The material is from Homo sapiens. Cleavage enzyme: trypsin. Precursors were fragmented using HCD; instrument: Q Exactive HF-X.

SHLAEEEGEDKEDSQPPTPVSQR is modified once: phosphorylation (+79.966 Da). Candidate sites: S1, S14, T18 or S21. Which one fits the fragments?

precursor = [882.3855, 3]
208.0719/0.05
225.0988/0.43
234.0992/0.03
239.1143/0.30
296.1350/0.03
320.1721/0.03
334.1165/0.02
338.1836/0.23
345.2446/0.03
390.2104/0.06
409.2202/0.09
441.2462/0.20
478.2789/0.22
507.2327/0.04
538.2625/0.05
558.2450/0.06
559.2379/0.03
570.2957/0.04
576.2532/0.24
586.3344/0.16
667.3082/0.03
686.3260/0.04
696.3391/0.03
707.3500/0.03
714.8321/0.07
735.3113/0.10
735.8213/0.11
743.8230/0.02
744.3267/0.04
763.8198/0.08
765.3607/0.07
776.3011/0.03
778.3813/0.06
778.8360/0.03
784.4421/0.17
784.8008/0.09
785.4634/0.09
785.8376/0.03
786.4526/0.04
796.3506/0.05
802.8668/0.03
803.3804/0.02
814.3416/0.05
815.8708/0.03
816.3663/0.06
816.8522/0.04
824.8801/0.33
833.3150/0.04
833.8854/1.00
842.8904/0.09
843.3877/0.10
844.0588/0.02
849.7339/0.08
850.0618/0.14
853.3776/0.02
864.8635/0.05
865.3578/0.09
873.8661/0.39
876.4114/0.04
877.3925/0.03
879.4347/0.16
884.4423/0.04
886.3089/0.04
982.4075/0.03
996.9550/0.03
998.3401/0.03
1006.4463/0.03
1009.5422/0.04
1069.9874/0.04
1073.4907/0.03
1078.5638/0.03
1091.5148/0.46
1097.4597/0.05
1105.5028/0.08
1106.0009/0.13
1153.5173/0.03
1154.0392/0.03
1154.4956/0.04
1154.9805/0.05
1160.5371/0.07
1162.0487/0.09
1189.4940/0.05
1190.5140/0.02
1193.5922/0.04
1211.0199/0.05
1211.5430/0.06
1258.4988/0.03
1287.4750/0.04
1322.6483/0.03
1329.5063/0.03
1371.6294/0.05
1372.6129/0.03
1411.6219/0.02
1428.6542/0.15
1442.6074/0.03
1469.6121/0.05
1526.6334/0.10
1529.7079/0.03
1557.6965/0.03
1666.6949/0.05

Assigned site S14: SHLAEEEGEDKEDS[Phospho]QPPTPVSQR. y8^2+ at 441.2462, y7 at 784.4421 and y9 at 1009.5422 will fit S14 but will not fit T18. Checked against y8^2+ at 441.2462, y5 at 586.3344 and y7 at 784.4421: S14 fits, no fit for S21. Placement on S14 fits b2 at 225.0988, b3 at 338.1836 and b13^2+ at 735.3113; placement on S1 does not.

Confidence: confident, 99%
Assignments:
390.21	y3
586.33	y5
784.44	y7
441.25	y8^2+
1009.54	y9
1154.50	y20^2+
1211.02	y21^2+
225.10	b2
338.18	b3
409.22	b4
538.26	b5
667.31	b6
796.35	b7
853.38	b8
982.41	b9
1097.46	b10
1469.61	b13
735.31	b13^2+
1078.56	y10-H3PO4
1193.59	y11-H3PO4
1322.65	y12-H3PO4
876.41	y16-H3PO4^2+
1069.99	y19-H3PO4^2+
1105.50	y20-H3PO4^2+
1162.05	y21-H3PO4^2+
320.17	b3-H2O
1666.69	b15-H3PO4
849.73	p-H3PO4^3+
850.06	p-H3PO4^3+ 13C
1106.00	y20-H3PO4^2+ 13C